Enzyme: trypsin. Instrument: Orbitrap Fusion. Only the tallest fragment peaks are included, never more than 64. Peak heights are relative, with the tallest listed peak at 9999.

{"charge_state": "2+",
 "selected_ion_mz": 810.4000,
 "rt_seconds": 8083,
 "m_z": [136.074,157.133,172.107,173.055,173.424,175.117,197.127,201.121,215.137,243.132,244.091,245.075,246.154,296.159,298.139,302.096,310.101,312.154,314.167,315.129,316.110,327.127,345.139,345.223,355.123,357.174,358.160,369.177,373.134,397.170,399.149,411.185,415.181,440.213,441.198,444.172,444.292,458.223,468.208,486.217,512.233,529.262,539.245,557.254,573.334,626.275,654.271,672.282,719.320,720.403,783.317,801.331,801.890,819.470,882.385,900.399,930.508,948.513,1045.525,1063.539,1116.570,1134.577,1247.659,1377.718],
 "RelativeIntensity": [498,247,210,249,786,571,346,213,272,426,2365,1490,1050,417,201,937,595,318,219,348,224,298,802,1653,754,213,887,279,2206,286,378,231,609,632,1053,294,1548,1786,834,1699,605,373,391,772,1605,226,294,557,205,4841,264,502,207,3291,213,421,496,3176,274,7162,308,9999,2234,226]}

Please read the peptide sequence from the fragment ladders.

Precursor record: m/z 810.4000 | charge 2+ | neutral mass 1618.785 Da.

y ions in order from the C-terminus, measured from water plus a proton (19.018):
y1 175.117: +156.099 = R
y2 246.154: +71.037 = A
y3 345.223: +99.069 = V
y4 444.292: +99.069 = V
y5 573.334: +129.042 = E
y6 720.403: +147.069 = F
y7 819.470: +99.067 = V
y8 948.513: +129.043 = E
y9 1063.539: +115.026 = D
y10 1134.577: +71.038 = A
y11 1247.659: +113.082 = L/I
Last y ion to whole peptide (MH+): 372.13 = an unassigned stretch

For the b series, read from the N-terminus and start from a proton (1.007):
b 244.091: +243.084 = tentatively D + Q, or E + N, or G + W, order unknown
b 373.134: +129.043 = E
b 486.217: +113.083 = L/I
b 557.254: +71.037 = A
b 672.282: +115.028 = D
b 801.331: +129.049 = E
b 900.399: +99.068 = V

These singly charged ions give only part of the sequence: (243.084 Da)ELADEVFEVVAR. I and L are not distinguished.

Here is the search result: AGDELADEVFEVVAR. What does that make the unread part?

Gap 243.084 -> AGD (243.086)
Calculated mass 1618.784 Da; observed 1618.785 Da.

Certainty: confident, 99%
Ions assigned: 173.055 -> int GD, 175.117 -> y1, 215.137 -> int EL-CO, 243.132 -> int EL, 244.091 -> b3, 245.075 -> int DE, 246.154 -> y2, 296.159 -> int ELA-H2O, 302.096 -> int GDE, 314.167 -> int ELA, 316.110 -> int ADE, 345.139 -> a4, 345.223 -> y3, 355.123 -> b4-H2O, 358.160 -> int DEL, 373.134 -> b4, 415.181 -> int GDEL, 444.292 -> y4, 458.223 -> a5, 468.208 -> b5-H2O, 486.217 -> b5, 529.262 -> a6, 539.245 -> b6-H2O, 557.254 -> b6, 573.334 -> y5, 654.271 -> b7-H2O, 672.282 -> b7, 720.403 -> y6, 783.317 -> b8-H2O, 801.331 -> b8, 801.890 -> parent-NH3++, 819.470 -> y7, 882.385 -> b9-H2O, 900.399 -> b9, 930.508 -> y8-H2O, 948.513 -> y8, 1045.525 -> y9-H2O, 1063.539 -> y9, 1116.570 -> y10-H2O, 1134.577 -> y10, 1247.659 -> y11